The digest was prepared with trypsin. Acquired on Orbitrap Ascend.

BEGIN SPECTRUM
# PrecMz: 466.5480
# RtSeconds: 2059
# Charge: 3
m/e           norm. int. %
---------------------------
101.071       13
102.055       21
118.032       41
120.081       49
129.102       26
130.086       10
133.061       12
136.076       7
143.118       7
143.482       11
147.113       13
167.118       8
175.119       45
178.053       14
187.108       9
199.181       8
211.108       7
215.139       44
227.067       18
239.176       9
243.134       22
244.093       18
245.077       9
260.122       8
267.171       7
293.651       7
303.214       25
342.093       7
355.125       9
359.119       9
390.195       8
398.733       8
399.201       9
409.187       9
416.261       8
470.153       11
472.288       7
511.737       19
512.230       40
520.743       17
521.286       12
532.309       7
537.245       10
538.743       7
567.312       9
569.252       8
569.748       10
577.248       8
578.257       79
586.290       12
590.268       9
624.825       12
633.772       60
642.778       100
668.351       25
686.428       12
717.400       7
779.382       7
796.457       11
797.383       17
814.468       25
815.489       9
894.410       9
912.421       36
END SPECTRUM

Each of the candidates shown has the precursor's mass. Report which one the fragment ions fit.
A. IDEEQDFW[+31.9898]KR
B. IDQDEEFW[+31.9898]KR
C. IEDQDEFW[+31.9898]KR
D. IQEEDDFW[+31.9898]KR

Candidate C, IEDQDEFW[+31.9898]KR. Looking at matched b and y ions, we get 6 for A, 7 for B, 10 for C and 5 for D.

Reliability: 0.90
What each peak is:
101.071  immonium Q
102.055  immonium E
120.081  immonium F
175.119  y1+
215.139  a2+
227.067  int. ED-H2O
243.134  b2+
244.093  int. DQ
245.077  int. ED
303.214  y2+
359.119  int. DQD
390.195  y5-H2O++
399.201  y5++
511.737  y7-H2O++
512.230  y7-NH3++
520.743  y7++
521.286  y3+
569.252  y8-H2O++
569.748  y8-NH3++
578.257  y8++
633.772  y9-H2O++
642.778  y9++
668.351  y4+
779.382  y5-H2O+
894.410  y6-H2O+
912.421  y6+